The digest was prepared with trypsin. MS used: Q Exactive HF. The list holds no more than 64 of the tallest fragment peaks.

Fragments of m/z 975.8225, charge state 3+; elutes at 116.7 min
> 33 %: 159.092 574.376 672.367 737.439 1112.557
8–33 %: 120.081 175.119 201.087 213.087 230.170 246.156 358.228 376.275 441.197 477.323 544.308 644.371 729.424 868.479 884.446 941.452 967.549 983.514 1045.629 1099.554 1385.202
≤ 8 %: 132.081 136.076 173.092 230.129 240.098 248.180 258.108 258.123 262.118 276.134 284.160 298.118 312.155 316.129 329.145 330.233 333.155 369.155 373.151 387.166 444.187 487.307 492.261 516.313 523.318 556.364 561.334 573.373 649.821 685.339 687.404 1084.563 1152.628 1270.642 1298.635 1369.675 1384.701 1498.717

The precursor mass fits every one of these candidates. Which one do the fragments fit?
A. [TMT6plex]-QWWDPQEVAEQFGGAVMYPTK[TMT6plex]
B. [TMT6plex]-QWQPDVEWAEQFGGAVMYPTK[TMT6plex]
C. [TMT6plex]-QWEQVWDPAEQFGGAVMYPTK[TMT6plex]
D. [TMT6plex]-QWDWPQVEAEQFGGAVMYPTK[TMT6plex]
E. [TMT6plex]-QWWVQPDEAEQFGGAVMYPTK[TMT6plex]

Option: B; peptide: [TMT6plex]-QWQPDVEWAEQFGGAVMYPTK[TMT6plex]. Ion types: b and y; matched: 12 for A, 16 for B, 12 for C, 12 for D and 12 for E.

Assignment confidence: 0.99
Fragment ions:
376.275  y1
477.323  y2
574.376  y3
737.439  y4
868.479  y5
967.549  y6
1152.628  y9
358.228  b1
544.308  b2
672.367  b3
884.446  b5
983.514  b6
1112.557  b7
1298.635  b8
1369.675  b9
1498.717  b10
556.364  y3-H2O
330.233  a1
516.313  a2
644.371  a3
1084.563  a7
1270.642  a8
173.092  int(AE-CO)
201.087  int(AE)
213.087  int(PD)
230.129  int(WA-CO)
240.098  int(EQ-H2O)
258.108  int(EQ)
258.123  int(WA)
262.118  int(FGG)
276.134  int(QF)
298.118  int(EW-H2O)
312.155  int(PDV)
316.129  int(EW)
329.145  int(AEQ)
333.155  int(QFG)
369.155  int(EWA-H2O)
387.166  int(EWA)
441.197  int(PDVE)
120.081  imm F
136.076  imm Y
159.092  imm W
230.170  tag ion